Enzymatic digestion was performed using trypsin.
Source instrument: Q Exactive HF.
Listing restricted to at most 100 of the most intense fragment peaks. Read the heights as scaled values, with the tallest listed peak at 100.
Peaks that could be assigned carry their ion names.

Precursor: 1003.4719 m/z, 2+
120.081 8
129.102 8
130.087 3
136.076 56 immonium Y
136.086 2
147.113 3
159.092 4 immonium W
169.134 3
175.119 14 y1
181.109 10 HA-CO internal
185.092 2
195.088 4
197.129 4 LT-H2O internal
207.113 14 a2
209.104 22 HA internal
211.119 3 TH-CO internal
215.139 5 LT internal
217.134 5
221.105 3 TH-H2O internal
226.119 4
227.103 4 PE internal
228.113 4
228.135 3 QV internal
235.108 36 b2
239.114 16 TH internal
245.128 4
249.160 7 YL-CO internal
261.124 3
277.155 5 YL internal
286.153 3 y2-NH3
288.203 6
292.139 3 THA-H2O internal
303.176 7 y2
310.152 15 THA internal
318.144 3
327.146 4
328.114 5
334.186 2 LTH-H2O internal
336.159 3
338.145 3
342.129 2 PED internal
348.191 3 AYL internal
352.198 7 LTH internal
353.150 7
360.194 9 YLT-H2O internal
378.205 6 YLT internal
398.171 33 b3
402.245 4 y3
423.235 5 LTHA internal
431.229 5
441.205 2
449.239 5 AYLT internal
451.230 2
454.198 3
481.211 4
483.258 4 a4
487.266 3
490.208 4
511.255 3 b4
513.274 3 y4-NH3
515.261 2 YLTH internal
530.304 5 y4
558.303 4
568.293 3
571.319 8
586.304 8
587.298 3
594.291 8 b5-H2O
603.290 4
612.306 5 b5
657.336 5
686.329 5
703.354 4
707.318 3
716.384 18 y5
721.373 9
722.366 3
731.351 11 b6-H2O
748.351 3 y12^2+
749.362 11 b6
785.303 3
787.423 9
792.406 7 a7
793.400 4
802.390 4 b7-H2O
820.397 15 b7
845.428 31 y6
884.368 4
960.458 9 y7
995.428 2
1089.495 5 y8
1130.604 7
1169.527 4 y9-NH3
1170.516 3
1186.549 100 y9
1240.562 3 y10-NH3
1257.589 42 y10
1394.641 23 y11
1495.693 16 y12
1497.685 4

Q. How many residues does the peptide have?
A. Peptide length = 16 residues.

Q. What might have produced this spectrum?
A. YAYLTHAPEDEWQVQR
How sure: 0.99

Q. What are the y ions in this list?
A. y1, y2, y3, y4, y5, y6, y7, y8, y9, y10, y11 and y12.

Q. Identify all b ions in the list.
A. b2, b3, b4, b5, b6 and b7.